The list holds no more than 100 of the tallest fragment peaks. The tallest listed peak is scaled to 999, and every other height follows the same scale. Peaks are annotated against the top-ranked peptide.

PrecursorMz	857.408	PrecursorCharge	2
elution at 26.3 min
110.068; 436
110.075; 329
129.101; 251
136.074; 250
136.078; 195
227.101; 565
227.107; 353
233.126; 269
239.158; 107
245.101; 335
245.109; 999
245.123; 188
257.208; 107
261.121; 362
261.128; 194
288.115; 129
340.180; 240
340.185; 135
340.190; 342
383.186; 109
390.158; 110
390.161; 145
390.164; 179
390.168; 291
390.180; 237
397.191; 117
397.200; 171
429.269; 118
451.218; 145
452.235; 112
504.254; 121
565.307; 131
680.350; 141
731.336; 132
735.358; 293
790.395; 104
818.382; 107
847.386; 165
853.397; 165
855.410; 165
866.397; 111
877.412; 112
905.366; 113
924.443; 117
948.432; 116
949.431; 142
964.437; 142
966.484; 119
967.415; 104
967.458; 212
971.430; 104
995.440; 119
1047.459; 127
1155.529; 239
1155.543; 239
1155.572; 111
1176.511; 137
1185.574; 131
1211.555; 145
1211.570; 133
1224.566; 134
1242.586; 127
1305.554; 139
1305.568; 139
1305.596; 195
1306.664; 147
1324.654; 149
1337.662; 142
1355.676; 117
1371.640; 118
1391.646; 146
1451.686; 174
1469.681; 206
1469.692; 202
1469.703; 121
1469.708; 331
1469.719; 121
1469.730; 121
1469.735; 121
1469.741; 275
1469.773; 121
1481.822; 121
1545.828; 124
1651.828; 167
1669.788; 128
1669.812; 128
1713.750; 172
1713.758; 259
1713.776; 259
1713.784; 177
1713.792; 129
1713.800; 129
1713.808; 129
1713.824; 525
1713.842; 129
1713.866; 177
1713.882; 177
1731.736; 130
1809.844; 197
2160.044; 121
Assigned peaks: [(245.109, "y(2)"), (924.443, "y(8)"), (1211.555, "y(11)"), (1324.654, "y(12)"), (261.121, "b(2)"), (390.164, "b(3)"), (905.366, "b(8)"), (1155.529, "b(10)"), (1242.586, "b(11)"), (1355.676, "b(12)"), (1469.692, "b(13)"), (735.358, "b(13)²⁺"), (227.101, "y(2)-H2O"), (1306.664, "y(12)-H2O"), (1224.566, "b(11)-H2O"), (1337.662, "b(12)-H2O"), (1451.686, "b(13)-H2O"), (233.126, "a(2)"), (1713.800, "prec"), (288.115, "TGE internal"), (340.185, "PEL internal"), (136.074, "imm. Y")]
ID: YPELTGEDIHSLNPE [99%]
Calculated monoisotopic mass: 1712.7893 Da; Explained intensity: 28%; Observed mass: 1712.801 Da; Residues the ladder does not order: Y1-P2, T5-E7, I9-H10, P14-E15

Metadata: The material is from Homo sapiens. The sample: run type: fraction series; strain: IHW09100; material: HLA-homozygous B lymphoblastoid cells; medium: RPMI with 15% fetal bovine serum and sodium pyruvate; extract: HLA-DQ-bound peptides (SPVL3 antibody affinity eluate); fraction: RP-HPLC fraction 21. The peptides went into the measurement without being digested by a protease. Note that the instrument was TripleTOF 5600.